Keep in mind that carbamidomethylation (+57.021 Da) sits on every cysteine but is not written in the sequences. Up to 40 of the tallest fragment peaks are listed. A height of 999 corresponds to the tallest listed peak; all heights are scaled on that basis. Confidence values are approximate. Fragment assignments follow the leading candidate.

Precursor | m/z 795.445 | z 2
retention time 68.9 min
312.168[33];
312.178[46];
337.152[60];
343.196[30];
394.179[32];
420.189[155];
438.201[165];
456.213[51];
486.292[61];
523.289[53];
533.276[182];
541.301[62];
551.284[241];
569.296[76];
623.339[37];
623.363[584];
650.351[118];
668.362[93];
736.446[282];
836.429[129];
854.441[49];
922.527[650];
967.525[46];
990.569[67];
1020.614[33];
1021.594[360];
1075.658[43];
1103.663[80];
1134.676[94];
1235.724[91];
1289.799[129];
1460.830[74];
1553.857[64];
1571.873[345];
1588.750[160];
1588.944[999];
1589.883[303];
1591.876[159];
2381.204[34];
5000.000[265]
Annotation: y2 +HR at 312.178, y5 +PTL at 623.363, y6 +L at 736.446, y7 +W at 922.527, y8 +V at 1021.594, y9 +L at 1134.676, y10 +T at 1235.724, y12 +PQ at 1460.830, b4 at 456.213, b5 +L at 569.296, b6 +V at 668.362, b7 +W at 854.441, b8 +L at 967.525, b3-H2O at 337.152, b4-H2O at 438.201, b5-H2O at 551.284, b6-H2O at 650.351, b7-H2O at 836.429, a5 at 541.301, precursor at 1589.883, internal-QTL at 343.196
Top hit: EPQTLVWLPTLHR (99%)
Modifications: none
Molecular formula: C74H116N20O19
Calculated mass: 1588.8726 Da
Precursor neutral mass: 1588.875 Da
Residues whose order the peaks leave open: P2-Q3, P9-L11, H12-R13

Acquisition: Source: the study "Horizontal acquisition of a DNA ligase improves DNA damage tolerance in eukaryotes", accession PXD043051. Organism(s): Adineta vaga. Sample conditions: material: whole animal soluble protein extract. The protease used was trypsin. Mass spectrometer: timsTOF Pro.